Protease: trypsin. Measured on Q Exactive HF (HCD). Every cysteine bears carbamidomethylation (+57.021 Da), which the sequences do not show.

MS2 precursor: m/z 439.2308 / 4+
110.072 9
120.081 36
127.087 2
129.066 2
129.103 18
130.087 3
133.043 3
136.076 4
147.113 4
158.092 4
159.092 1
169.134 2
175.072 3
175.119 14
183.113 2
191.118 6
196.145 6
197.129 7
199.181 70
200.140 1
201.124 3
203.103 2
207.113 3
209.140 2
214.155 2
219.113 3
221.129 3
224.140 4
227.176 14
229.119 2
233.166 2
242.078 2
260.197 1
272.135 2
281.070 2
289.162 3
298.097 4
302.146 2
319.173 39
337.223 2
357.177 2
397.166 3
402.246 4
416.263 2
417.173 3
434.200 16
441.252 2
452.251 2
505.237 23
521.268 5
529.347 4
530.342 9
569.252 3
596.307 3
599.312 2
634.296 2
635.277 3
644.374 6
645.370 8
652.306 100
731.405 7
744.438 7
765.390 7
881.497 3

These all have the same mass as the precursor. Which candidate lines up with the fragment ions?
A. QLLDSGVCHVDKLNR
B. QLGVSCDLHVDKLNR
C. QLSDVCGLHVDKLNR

A
Compare the matched b and y ions: 10 for A, 8 for B and 8 for C.

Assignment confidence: 99%
Interpreted peaks: 175.119 (y1) | 110.072 (imm H) | 530.342 (y4) | 645.370 (y5) | 744.438 (y6) | 521.268 (y8^2+) | 158.092 (y1-NH3) | 224.140 (b2-H2O) | 402.246 (y3) | 881.497 (y7) | 133.043 (imm C(cam)) | 289.162 (y2) | 596.307 (b6-H2O) | 441.252 (y7^2+) | 214.155 (a2) | 599.312 (y10^2+) | 452.251 (b4-H2O) | 272.135 (y2-NH3) | 337.223 (b3-H2O)